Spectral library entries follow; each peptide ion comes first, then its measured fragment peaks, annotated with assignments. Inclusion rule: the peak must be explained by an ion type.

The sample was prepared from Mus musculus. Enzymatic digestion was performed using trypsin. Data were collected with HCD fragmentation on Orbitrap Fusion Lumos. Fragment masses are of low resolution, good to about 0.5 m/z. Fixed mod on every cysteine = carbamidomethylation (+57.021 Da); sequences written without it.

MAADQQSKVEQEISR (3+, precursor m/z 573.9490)
  mass=104.09; rel=142; ann=Imm-M
  mass=175.09; rel=466; ann=y1
  mass=203.11; rel=214; ann=b2
  mass=244.10; rel=156; ann=y2-H2O
  mass=246.18; rel=233; ann=a3
  mass=482.97; rel=120; ann=y12+++
  mass=538.49; rel=131; ann=y9++
  mass=666.50; rel=170; ann=y11++
  mass=724.03; rel=297; ann=y12++
  mass=759.59; rel=916; ann=y13++
  mass=761.32; rel=178; ann=y6
  mass=795.15; rel=999; ann=y14++
  mass=860.39; rel=213; ann=y7 or b8
Conf.: confident, 99%

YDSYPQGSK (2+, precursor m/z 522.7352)
  mass=201.15; rel=255; ann=y4-H2O++
  mass=251.02; rel=374; ann=a2
  mass=279.15; rel=399; ann=b2
  mass=291.16; rel=148; ann=y3
  mass=348.06; rel=273; ann=b3-H2O
  mass=366.18; rel=158; ann=b3
  mass=516.24; rel=999; ann=y5
  mass=517.16; rel=286; ann=y5 13C
  mass=679.28; rel=168; ann=y6
  mass=766.30; rel=670; ann=y7
  mass=767.32; rel=270; ann=y7 13C
  mass=881.35; rel=466; ann=y8
  mass=882.34; rel=178; ann=y8 13C
Conf.: confident, 99%